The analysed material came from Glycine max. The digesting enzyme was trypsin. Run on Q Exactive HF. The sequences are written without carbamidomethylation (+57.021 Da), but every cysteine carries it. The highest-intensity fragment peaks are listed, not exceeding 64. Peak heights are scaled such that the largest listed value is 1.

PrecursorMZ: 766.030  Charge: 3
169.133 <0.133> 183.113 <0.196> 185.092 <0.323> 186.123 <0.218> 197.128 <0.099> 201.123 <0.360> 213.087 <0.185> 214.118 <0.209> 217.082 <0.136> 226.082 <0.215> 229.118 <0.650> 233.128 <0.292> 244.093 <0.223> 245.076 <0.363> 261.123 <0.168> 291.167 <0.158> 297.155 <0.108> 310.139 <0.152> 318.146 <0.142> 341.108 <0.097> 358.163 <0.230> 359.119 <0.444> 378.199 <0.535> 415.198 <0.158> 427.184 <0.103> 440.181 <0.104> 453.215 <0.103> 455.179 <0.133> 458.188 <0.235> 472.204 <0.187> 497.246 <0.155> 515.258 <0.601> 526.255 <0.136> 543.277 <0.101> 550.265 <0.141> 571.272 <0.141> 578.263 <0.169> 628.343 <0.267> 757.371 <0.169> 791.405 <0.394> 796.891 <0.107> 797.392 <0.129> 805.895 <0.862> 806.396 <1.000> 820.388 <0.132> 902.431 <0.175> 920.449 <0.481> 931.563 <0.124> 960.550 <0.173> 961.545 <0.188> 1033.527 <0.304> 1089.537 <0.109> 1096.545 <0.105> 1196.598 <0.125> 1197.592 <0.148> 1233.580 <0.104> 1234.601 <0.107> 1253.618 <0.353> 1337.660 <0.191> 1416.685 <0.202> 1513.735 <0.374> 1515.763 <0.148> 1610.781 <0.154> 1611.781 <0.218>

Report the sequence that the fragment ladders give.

The precursor's neutral mass is 2295.068 Da, given m/z 766.030 and charge 3+.

The y series goes from the C-terminus, and its starting value is water plus a proton (19.018):
y? 291.167: +272.149 = a gap, not read here
y? 378.199: +87.032 = S
y? 515.258: +137.059 = H
y? 628.343: +113.085 = L/I
y? 791.405: +163.062 = Y
y? 920.449: +129.044 = E
y? 1033.527: +113.078 = L/I
y? 1196.598: +163.071 = Y
y? 1253.618: +57.020 = G
y? 1416.685: +163.067 = Y
y? 1513.735: +97.050 = P
y? 1610.781: +97.046 = P
From the final y ion to the full peptide (MH+): 685.29 = a gap, not read here

b series, N-terminal end first, starting from the mass of a proton (1.007):
b2 229.118: +228.111 = a gap that could be D + L/I, or E + V, or M + P
b3 358.163: +129.045 = E
b4 472.204: +114.041 = N
b5 571.272: +99.068 = V

b 571.272 plus y 1610.781 differs from the neutral mass plus two protons by 115.03 = D

Result: [228.111 Da]ENVDPPYGYLEYLHS[272.149 Da], incomplete where a mass is shown. L is written for L/I.

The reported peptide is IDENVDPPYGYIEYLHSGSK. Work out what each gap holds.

Gap 228.111 -> ID (228.111)
Gap 272.149 -> GSK (272.148)
Calculated mass 2295.070 Da; observed 2295.068 Da.

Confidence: very high, 99%
Fragment annotation: 291.17 y3, 378.20 y4, 515.26 y5, 628.34 y6, 791.41 y7, 920.45 y8, 1033.53 y9, 1196.60 y10, 1253.62 y11, 1416.69 y12, 1513.74 y13, 757.37 y13++, 1610.78 y14, 805.90 y14++, 229.12 b2, 358.16 b3, 472.20 b4, 571.27 b5, 497.25 y5-H2O, 902.43 y8-H2O, 796.89 y14-H2O++, 797.39 y14-NH3++, 455.18 b4-NH3, 201.12 a2, 543.28 a5, 185.09 DP-CO internal, 186.12 NV-CO internal, 213.09 DP internal, 214.12 NV internal, 217.08 DE-CO internal, 226.08 EN-H2O internal, 233.13 PY-CO internal, 244.09 EN internal, 245.08 DE internal, 261.12 PY internal, 310.14 DPP internal, 318.15 PYG internal, 341.11 DEN-H2O internal, 359.12 DEN internal, 415.20 PPYG internal, 458.19 DENV internal, 578.26 PPYGY internal, 806.40 y14++ M+1, 1197.59 y10 M+1, 1611.78 y14 M+1